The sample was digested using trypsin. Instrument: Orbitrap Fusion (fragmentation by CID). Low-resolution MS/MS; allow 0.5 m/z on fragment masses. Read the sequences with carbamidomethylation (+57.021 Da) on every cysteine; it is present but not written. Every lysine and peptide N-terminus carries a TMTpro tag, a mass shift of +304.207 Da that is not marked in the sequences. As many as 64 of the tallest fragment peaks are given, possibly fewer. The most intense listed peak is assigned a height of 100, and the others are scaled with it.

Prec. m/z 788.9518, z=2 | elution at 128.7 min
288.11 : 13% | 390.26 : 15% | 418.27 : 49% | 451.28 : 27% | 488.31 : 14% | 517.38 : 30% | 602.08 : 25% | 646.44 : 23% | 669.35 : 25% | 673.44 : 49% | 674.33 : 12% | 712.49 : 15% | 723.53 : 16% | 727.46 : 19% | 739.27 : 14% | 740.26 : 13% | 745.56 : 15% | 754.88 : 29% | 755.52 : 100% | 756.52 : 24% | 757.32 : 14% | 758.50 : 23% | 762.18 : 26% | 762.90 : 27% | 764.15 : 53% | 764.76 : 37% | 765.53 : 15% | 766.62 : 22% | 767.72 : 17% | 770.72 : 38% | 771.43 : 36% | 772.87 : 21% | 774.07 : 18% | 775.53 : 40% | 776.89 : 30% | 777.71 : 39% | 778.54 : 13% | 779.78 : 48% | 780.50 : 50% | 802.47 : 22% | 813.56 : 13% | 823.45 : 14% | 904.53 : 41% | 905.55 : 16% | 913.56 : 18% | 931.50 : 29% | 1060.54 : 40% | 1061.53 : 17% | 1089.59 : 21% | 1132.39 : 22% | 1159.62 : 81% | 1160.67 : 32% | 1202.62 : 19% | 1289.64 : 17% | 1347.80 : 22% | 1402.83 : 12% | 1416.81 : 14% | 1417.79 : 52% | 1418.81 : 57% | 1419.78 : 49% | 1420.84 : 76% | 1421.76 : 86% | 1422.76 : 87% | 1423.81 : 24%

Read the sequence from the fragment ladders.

Precursor m/z 788.9518, charge 2+, neutral mass 1575.889 Da.

y series (read from the C-terminus; start 19.018, water plus a proton):
y 488.31: +469.29 = unidentified residues
y 673.44: +185.13 = a gap consistent with A + N, or G + Q
y 802.47: +129.03 = E
y 931.50: +129.03 = E
y 1060.54: +129.04 = E
y 1159.62: +99.08 = V
From the end of the y ladder to the whole peptide (MH+): 417.28 = L/I with the terminal +304.21

Here is the b series, read from the N-terminus and starting from a proton (1.007):
b1 418.27: +417.26 = L/I with the terminal +304.21
b2 517.38: +99.11 = V
b3 646.44: +129.06 = E
b4 775.53: +129.09 = E
b5 904.53: +129.00 = E
b7 1089.59: +185.06 = a gap consistent with A + N, or G + Q
b8 1202.62: +113.03 = L/I
b10 1402.83: +200.21 = a gap consistent with A + E, or L/I + S, or T + V
MH+ minus water minus the last b ion: 156.06 = R

Partial sequence: LVEEE[185.06]L[200.21]R. Mass does not tell L from I, so L stands for either.

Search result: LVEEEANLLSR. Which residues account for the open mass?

Gap 185.06 -> AN (185.080)
Gap 200.21 -> LS (200.116)
Calculated mass 1575.879 Da; observed 1575.889 Da.

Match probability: 0.99
Annotation: [(390.26, "a1"), (418.27, "b1"), (488.31, "y4"), (517.38, "b2"), (646.44, "b3"), (673.44, "y6"), (674.33, "y6 M+1"), (775.53, "b4"), (779.78, "parent-18(2+)"), (802.47, "y7"), (904.53, "b5"), (905.55, "b5 M+1"), (931.50, "y8"), (1060.54, "y9"), (1061.53, "y9 M+1"), (1089.59, "b7"), (1159.62, "y10"), (1160.67, "y10 M+1"), (1202.62, "b8"), (1402.83, "b10")]